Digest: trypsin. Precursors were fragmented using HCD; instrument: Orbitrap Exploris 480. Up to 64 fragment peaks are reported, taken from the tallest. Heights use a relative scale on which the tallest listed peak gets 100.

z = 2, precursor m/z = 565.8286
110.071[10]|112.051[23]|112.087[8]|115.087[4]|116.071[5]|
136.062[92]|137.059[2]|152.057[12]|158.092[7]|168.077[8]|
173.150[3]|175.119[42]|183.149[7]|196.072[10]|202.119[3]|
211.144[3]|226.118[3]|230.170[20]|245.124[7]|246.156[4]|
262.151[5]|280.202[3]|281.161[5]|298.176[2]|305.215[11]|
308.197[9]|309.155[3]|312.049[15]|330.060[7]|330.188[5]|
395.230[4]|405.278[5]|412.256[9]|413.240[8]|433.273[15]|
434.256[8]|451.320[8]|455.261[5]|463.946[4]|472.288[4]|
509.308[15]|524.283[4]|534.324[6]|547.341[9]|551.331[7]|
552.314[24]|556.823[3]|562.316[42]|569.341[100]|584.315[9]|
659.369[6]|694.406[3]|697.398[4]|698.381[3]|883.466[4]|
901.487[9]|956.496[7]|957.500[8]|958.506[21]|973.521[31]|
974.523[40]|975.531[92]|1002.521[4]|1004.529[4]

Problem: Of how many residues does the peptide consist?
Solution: 7 residues.

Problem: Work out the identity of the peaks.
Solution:
- 175.119: y1 +R
- 262.151: y2 +S
- 472.288: y4 +PI
- 569.341: y5 +P
- 698.381: y6 +E
- 433.273: b1 +(tmtpro)-Q
- 562.316: b2 +E
- 659.369: b3 +P
- 158.092: y1-NH3
- 245.124: y2-NH3
- 455.261: y4-NH3
- 551.331: y5-H2O
- 552.314: y5-NH3
- 405.278: a1
- 534.324: a2
- 556.823: prec-H2O 2+
- 298.176: PIS internal
- 308.197: PPI internal
- 395.230: PPIS internal
- 112.087: immonium R-NH3
- 305.215: intact tag

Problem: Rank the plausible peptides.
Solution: (tmtpro)-QEPPISR
Confidence: secure, 98%

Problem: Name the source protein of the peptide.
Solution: Alsin (ALS2, Q96Q42), residues 1026 to 1032.

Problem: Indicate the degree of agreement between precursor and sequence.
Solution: The error is +0.9 ppm relative to the theoretical m/z of 565.8281.